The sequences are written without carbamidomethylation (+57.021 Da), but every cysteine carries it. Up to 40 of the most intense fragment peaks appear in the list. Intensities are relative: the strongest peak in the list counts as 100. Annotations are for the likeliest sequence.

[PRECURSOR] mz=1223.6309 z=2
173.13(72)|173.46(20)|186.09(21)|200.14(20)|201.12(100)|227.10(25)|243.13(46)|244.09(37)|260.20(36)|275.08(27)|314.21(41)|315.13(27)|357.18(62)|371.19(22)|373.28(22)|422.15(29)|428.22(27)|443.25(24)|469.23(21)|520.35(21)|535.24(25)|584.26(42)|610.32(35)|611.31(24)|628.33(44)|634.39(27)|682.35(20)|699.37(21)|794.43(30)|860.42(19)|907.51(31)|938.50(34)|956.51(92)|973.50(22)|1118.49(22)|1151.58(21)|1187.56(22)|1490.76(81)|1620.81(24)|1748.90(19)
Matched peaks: b2 (201.12), b9 (956.51), y12 (1490.76), a2 (173.13), internal-LEN (357.18), internal-LE (243.13), b6 (628.33), internal-PEIED (584.26), b3 (314.21), internal-EN (244.09), y2 (260.20), b6-H2O (610.32), b9-H2O (938.50), y7 (907.51), y6 (794.43), internal-CNF (422.15), y5 (634.39), internal-LENA (428.22), internal-ENA (315.13), internal-CN (275.08), internal-LCNF (535.24), internal-EP (227.10), b4 (443.25), y3 (373.28), y4 (520.35), y9 (1151.58), internal-EPEI (469.23), internal-NA (186.09), b7 (699.37), b7-NH3 (682.35), internal-AK (200.14)
Rank 1: TVLENAAKEPEIEDLCNFLIK
How sure: 0.99
Modifications: only the fixed ones
Theoretical neutral mass: 2445.2461 Da
Precursor error: +0.5 ppm
Intensity explained: 86%
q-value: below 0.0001
Order taken from the database: T1-V2, N5-A6, K8-E9, P10-I12, E13-D14, I20-K21

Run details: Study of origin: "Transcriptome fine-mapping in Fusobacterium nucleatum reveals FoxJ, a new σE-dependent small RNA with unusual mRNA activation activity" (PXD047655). The analysed material came from Fusobacterium nucleatum subsp. nucleatum ATCC 23726. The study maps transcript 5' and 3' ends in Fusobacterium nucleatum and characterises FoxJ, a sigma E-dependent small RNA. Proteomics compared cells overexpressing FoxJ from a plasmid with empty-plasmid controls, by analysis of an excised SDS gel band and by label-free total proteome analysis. The sample: strain: ATCC 23726; material: cells; genome: NZ_CP028109.1. The proteins had been digested by trypsin. Instrument = Orbitrap Fusion; fragmentation = HCD.